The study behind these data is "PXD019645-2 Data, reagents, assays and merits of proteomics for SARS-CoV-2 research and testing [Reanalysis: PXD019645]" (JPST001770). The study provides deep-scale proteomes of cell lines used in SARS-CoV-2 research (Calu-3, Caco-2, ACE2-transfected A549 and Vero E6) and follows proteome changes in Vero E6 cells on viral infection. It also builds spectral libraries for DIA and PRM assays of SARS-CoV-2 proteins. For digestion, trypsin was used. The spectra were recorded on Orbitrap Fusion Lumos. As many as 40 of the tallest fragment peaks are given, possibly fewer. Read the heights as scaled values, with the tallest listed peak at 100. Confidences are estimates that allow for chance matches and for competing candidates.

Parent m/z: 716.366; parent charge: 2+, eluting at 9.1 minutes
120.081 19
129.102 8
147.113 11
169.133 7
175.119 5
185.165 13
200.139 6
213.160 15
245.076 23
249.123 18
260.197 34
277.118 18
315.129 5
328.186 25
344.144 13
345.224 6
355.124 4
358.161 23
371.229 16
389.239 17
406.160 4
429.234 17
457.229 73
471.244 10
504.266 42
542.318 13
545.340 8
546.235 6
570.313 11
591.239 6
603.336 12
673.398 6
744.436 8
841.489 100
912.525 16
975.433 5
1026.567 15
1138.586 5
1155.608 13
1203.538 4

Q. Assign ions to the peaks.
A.
175.12,y1 +R
345.22,y3 +GI
545.34,y5 +SI
673.40,y6 +Q
744.44,y7 +A
841.49,y8 +P
912.53,y9 +A
1026.57,y10 +N
1155.61,y11 +E
277.12,b2 +FE
406.16,b3 +E
591.24,b5 +NA
1138.59,y11-NH3
249.12,a2
315.13,ENA internal
371.23,SIGI internal
120.08,imm(F)

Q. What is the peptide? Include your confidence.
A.
#1 FEENAPAQSIGIR 0.99